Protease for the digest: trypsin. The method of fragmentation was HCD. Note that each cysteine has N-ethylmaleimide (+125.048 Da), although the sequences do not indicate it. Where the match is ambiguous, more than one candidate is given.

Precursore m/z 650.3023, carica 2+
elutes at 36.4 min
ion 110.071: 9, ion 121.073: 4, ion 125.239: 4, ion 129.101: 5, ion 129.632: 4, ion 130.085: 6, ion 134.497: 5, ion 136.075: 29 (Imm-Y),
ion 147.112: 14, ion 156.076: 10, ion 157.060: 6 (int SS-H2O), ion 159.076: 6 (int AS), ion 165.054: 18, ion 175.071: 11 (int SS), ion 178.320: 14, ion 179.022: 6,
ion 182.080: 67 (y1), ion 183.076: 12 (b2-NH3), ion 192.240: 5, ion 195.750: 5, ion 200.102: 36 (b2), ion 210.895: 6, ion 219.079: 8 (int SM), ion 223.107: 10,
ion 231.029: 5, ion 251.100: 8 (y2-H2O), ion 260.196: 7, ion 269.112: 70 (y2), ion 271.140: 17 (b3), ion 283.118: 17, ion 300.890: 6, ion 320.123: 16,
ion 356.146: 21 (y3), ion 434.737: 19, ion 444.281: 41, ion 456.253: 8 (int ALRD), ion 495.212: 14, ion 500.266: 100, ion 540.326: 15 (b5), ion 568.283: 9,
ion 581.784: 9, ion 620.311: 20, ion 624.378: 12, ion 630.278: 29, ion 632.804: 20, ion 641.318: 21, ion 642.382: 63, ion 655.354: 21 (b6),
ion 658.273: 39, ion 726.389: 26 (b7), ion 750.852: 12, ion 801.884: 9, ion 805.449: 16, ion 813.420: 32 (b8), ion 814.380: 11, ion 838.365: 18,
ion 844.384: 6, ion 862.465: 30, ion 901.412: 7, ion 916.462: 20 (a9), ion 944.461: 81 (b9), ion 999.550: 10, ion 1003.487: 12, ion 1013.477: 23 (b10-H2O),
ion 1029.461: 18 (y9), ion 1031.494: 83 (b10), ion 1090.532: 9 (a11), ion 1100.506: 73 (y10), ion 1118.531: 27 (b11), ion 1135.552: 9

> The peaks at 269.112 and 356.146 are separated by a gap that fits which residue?
Gap 87.034: serine (S), residue mass 87.032.

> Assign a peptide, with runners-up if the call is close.
#1 AQALRDASMSSY [near certain]

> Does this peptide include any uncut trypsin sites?
missed=1; after R5.

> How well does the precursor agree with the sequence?
Calculated m/z: 650.3035; error: -1.9 ppm.

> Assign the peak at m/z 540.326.
The peak at m/z 540.326 is b5: the first 5 residues (AQALR), charge 1+.

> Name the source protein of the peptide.
Hsp90 protein-domain containing protein (AAT19DRAFT_11492, A0A2S9ZWY4, Rhodotorula toruloides), residues 683 to 694; number of other genes with the same peptide: 3.